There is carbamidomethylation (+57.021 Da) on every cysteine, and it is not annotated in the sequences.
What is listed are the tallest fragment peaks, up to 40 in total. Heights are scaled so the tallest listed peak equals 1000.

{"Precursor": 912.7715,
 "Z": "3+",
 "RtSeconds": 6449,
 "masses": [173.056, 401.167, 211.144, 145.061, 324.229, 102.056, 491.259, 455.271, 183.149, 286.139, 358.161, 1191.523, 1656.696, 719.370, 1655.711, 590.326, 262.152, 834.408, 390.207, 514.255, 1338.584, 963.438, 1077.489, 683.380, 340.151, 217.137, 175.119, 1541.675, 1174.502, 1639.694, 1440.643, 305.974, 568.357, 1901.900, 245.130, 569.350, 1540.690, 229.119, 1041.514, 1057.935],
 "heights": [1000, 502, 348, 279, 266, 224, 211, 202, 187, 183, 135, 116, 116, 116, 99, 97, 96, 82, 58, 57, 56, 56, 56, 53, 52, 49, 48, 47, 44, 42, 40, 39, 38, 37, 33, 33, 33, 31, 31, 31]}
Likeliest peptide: [+43.0058]-ELDIPLIMIDTTFNNEDEVTQSR (highly likely)
Calculated monoisotopic mass: 2735.2960 Da; Error: -1.2 ppm; Observed mass: 2735.293 Da; Residues the ladder does not order: P5-I9
Annotation: 102.056 imm E | 145.061 a1 | 173.056 b1 | 175.119 y1 | 183.149 int(IP-CO) | 211.144 int(IP) | 217.137 int(IM-CO) | 229.119 int(LD) | 245.130 int(IM) | 262.152 y2 | 286.139 b2 | 324.229 int(IPL) | 390.207 y3 | 401.167 b3 | 455.271 int(PLIM) | 491.259 y4 | 514.255 b4 | 568.357 int(PLIMI) | 590.326 y5 | 683.380 int(PLIMID) | 719.370 y6 | 834.408 y7 | 963.438 y8 | 1077.489 y9 | 1174.502 y10-NH3 | 1191.523 y10 | 1338.584 y11 | 1540.690 y13 | 1655.711 y14

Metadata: The sample comes from Clostridioides difficile 630. Sample details: strain: 630; material: spores; extract: total spore proteins, urea 8 M. Digested with trypsin. Data were collected with HCD fragmentation on Q Exactive HF.